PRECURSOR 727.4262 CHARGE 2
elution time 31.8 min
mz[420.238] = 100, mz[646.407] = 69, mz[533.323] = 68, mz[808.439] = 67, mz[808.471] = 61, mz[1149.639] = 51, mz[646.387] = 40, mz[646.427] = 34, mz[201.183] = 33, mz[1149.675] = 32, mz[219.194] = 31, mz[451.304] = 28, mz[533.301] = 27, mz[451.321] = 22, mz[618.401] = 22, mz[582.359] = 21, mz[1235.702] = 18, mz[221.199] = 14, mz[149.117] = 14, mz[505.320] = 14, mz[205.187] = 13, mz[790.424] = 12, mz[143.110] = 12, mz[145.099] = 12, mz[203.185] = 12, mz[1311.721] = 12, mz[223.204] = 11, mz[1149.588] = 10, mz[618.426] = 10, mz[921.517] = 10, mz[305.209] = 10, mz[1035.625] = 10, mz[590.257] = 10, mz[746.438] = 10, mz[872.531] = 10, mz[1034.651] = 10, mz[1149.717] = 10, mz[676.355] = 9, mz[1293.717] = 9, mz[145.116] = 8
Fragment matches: b1 (420.238); y1 (451.321); a2 (505.320); b2 (533.323); y2 (582.359); b3 (646.407)
Proposed peptides: {"[+304.2054]-DLLPEMK[+304.2054]": 0.95}
Modifications: an iTRAQ 8-plex tag on the N-terminus and an iTRAQ 8-plex tag on K7
Elemental formula: C51[13C]14H112N14[15N]2O18S
Calculated monoisotopic mass: 1452.8472 Da
Error: -6.4 ppm
Cleavages seen: 5 of 6
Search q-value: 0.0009
From protein: Ribonuclease T2 (RNASET2, A0ABI7YUC1)
Location: 116-122
Protein's organism: Felis catus
Order taken from the database: P4-E5

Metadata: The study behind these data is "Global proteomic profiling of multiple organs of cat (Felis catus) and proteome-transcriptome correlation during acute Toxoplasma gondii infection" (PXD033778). Source organism: Felis catus. Recorded for this sample: time: 7 days post-infection. Digestion protease: trypsin. These spectra were measured on TripleTOF 5600.